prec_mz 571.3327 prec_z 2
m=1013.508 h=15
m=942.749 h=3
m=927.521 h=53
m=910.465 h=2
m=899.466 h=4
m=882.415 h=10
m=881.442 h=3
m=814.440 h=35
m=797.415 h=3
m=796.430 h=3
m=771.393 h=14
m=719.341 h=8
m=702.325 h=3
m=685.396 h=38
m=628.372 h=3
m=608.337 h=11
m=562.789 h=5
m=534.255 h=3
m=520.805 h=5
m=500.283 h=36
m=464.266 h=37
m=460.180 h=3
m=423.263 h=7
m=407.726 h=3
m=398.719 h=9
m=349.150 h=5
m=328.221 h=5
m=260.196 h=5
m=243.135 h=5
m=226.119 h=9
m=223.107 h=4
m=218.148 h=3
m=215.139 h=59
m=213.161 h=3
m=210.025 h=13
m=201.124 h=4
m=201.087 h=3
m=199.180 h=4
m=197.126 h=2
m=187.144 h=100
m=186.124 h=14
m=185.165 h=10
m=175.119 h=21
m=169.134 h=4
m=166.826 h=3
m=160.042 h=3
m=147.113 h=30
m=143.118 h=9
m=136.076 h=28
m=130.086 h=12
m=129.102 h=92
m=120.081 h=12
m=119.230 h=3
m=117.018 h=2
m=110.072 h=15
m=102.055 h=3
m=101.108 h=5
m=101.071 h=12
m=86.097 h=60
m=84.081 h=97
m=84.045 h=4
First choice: TILEGKPVER
Match probability: 0.99
Elemental formula: C50H88N14O16 | Error: +0.5 ppm | Measured neutral mass: 1140.651 Da
Peak annotations:
- 175.119: y1+
- 500.283: y4+
- 628.372: y5+
- 685.396: y6+
- 814.440: y7+
- 407.726: y7++
- 927.521: y8+
- 464.266: y8++
- 520.805: y9++
- 215.139: b2+
- 328.221: b3+
- 796.430: y7-H2O+
- 797.415: y7-NH3+
- 398.719: y7-H2O++
- 197.126: b2-H2O+
- 187.144: a2+
- 186.124: int GK
- 243.135: int LE
- 84.045: imm E-H2O
- 84.081: imm K-NH3
- 86.097: imm L/I
- 101.108: imm K
- 102.055: imm E
Further peaks fit a co-eluting peptide: KNQYGQYLK (2+, m/z 571.30): y1+ 147.113, y2+ 260.196, y5+ 608.337, b6+ 719.341, b7+ 882.415, y7+ 899.466, y8+ 1013.508

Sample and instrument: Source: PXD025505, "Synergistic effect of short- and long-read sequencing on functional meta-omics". The sample: organism: human gut metagenome; material: feces; clinical group: healthy; extract: protein fraction from sequential DNA/RNA/protein extraction, in-gel tryptic digest. Proteins were cut into peptides with trypsin. MS used: Q Exactive HF.